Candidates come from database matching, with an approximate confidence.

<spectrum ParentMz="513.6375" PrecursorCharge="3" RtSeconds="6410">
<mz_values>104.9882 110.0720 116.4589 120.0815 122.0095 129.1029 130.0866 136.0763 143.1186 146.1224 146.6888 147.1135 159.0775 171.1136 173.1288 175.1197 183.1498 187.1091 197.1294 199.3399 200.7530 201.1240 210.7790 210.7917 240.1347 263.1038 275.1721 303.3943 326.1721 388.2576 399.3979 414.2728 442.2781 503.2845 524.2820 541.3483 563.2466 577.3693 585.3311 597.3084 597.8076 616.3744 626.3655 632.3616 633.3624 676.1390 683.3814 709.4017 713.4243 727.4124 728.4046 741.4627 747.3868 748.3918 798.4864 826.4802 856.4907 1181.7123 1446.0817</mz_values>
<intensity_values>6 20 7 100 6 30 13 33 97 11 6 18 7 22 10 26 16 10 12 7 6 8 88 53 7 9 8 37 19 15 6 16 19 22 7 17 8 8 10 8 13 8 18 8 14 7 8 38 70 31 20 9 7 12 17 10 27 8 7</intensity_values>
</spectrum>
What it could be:
1) AREVGLTVPLDLGAK (confidence 99%)
Modifications: none
Molecular formula: C68H119N19O21
Explained intensity: 28%
Cleavages seen: 8 of 14
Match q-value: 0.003
Order not shown by the fragments: A1-L6, G13-A14
What each peak is:
  129.1029 y1-H2O
  130.0866 y1-NH3
  147.1135 y1
  201.1240 y2-NH3
  275.1721 y3
  326.1721 int(PLD)
  388.2576 y4
  503.2845 y5
  616.3744 y6
  626.3655 b6
  709.4017 b7-H2O
  713.4243 y7
  727.4124 b7
  798.4864 a8
  826.4802 b8

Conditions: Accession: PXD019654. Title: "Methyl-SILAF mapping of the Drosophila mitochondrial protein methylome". The biological source of the sample is Drosophila melanogaster. Protease: trypsin. Ion dissociation was performed by HCD.